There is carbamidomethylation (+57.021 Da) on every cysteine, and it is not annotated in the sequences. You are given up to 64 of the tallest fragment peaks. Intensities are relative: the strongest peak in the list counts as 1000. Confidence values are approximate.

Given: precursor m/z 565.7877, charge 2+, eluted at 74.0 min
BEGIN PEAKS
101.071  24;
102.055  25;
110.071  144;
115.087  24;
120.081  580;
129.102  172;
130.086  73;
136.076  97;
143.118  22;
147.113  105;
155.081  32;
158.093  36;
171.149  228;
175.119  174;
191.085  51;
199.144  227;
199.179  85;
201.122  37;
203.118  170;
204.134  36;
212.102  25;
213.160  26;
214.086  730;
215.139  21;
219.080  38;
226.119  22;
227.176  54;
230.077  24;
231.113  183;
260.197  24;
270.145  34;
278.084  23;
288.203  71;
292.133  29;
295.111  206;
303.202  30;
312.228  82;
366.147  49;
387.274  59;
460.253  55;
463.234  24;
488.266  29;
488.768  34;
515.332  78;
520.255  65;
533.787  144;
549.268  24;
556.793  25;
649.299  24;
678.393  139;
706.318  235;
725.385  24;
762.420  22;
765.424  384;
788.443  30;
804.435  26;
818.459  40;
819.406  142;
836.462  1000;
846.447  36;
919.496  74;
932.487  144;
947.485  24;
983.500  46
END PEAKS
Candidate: FM[+15.9949]ASYQVLR, probability 0.99
Mods: oxidation on M2
Precursor mass error: +1.6 ppm
Protein: Blood group Rh(D) polypeptide (Rhd, Q8CF94)
Residues: 43-51
Measured neutral mass: 1129.561 Da
Stretches of unproven order: none
Fragment assignments:
Imm-Q 101.071
Imm-F 120.081
Imm-Y 136.076
y1-NH3 158.093
y1 175.119
internal M[+15.9949]A-CO 191.085
internal VL 213.160
internal M[+15.9949]A 219.080
b2-CH4SO 231.113
y2 288.203
b2 295.111
b3 366.147
y3 387.274
y4 515.332
precursor-CH4SO++ 533.787
y5 678.393
y6 765.424
y7-H2O 818.459
y7 836.462
y8-CH4SO 919.496
y8 983.500
Likely interfering peptide: VVLLGEGCVGK (2+, m/z 565.82): y1 147.113, b2 199.144, y2 204.134, y3 303.202, b3 312.228, y4 463.234, y5 520.255, y6 649.299, y7 706.318, y8 819.406, y9 932.487

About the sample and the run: Sample organism: Mus musculus. Label-free quantitative proteomics of integral membrane fractions from brain and other organs of adult wild-type mice, used to compare the abundance of calcium transport systems (PMCA, NCX, SERCA) across tissues. There is one run per tissue. Sample details: genotype: wild type; material: lung; extract: integral membrane fraction (carbonate-extracted); time: adult. The proteins had been digested by trypsin.